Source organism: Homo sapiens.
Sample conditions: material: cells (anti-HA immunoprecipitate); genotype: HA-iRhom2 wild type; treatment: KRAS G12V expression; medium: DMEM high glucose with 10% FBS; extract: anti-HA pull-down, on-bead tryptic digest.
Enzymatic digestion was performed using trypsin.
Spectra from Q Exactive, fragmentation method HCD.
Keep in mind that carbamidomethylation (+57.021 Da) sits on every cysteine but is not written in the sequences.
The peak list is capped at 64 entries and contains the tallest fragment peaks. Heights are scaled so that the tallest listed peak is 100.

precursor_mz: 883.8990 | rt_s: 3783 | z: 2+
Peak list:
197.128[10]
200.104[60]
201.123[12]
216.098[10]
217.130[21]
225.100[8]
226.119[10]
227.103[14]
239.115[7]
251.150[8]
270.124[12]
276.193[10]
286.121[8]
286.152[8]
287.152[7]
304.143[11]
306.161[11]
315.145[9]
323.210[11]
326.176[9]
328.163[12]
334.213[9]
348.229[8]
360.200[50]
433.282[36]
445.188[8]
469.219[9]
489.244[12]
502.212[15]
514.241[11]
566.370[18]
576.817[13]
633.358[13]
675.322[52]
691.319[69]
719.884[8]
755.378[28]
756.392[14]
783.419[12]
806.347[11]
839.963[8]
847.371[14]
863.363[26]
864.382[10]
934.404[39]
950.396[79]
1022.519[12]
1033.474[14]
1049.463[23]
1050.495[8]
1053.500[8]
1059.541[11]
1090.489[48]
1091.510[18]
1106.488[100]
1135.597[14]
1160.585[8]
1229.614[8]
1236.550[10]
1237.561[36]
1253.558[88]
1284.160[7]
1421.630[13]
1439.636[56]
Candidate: GAAQWFGVSGDW[Oxidation]EGQR (prob. 0.70)
Neutral mass: 1765.783 Da
Interpreted peaks: 200.104 -> b3, 286.152 -> y2-NH3, 287.152 -> internal QW-CO, 315.145 -> internal QW, 328.163 -> b4, 360.200 -> y3, 489.244 -> y4, 514.241 -> b5, 691.319 -> y5, 806.347 -> y6, 863.363 -> y7, 950.396 -> y8, 1049.463 -> y9, 1106.488 -> y10, 1253.558 -> y11, 1421.630 -> y12-H2O, 1439.636 -> y12